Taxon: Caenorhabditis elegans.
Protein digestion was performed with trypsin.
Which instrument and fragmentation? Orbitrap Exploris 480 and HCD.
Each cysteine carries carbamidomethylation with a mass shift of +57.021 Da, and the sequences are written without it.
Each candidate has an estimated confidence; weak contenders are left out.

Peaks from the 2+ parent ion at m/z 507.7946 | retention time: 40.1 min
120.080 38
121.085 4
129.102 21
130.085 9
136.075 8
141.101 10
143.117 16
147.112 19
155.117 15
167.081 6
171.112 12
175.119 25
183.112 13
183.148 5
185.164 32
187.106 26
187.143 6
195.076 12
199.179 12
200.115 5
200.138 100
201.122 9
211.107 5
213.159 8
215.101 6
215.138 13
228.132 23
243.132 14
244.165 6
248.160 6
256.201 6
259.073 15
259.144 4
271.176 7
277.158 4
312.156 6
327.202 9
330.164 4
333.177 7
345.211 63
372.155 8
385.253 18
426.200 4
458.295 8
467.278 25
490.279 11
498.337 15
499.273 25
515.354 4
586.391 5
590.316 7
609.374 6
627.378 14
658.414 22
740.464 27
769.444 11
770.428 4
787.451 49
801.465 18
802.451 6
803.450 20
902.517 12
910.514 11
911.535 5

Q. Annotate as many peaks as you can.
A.
| m/z | ion |
|---|---|
| 129.102 | y1-H2O |
| 130.085 | y1-NH3 |
| 147.112 | y1 |
| 200.138 | a2 |
| 211.107 | b2-NH3 |
| 228.132 | b2 |
| 248.160 | y2 |
| 312.156 | int(IES-H2O) |
| 327.202 | y3-H2O |
| 330.164 | int(IES) |
| 345.211 | y3 |
| 426.200 | b4-H2O |
| 458.295 | y4 |
| 499.273 | p-NH3(2+) |
| 658.414 | y6 |
| 769.444 | y7-H2O |
| 770.428 | y7-NH3 |
| 787.451 | y7 |

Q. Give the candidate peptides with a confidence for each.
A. NIESLLPTK, probability 99%

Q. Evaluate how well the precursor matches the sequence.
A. From the calculated m/z, 507.7951, an error of -1.0 ppm follows.

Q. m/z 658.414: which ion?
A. m/z 658.414 is labelled y6, which refers to the last 6 residues (SLLPTK), charge 1+.